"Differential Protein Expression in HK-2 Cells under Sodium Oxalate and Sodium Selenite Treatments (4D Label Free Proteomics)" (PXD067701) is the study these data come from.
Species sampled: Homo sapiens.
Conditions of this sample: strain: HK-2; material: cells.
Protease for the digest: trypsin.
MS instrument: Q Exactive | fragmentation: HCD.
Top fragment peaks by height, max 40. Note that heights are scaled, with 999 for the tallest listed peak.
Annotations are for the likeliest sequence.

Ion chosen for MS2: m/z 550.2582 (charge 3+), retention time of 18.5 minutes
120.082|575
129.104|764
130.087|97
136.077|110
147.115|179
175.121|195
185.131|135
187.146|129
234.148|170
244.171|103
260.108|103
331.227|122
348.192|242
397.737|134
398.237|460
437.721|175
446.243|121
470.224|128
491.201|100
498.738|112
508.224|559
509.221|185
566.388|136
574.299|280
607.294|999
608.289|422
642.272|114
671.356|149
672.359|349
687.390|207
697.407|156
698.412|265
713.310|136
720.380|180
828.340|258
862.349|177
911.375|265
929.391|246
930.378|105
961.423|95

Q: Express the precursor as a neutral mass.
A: 1647.753 Da, found by subtracting 1.00728 from the m/z and multiplying the difference by 3.

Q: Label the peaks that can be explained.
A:
147.115: y1 +K
234.148: y2 +S
348.192: y3 +N
508.224: y4 +C(cam)
607.294: y5 +V
720.380: y6 +I
470.224: b4
642.272: b6 +GD
713.310: b7 +A
828.340: b8 +N(deam)
929.391: b9 +T
129.104: y1-H2O
130.087: y1-NH3
491.201: y4-NH3
911.375: b9-H2O
260.108: VC(cam) internal
120.082: imm. F

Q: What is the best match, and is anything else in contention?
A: FNAHGDAN(deam)TIVC(cam)NSK
Confidence: 98%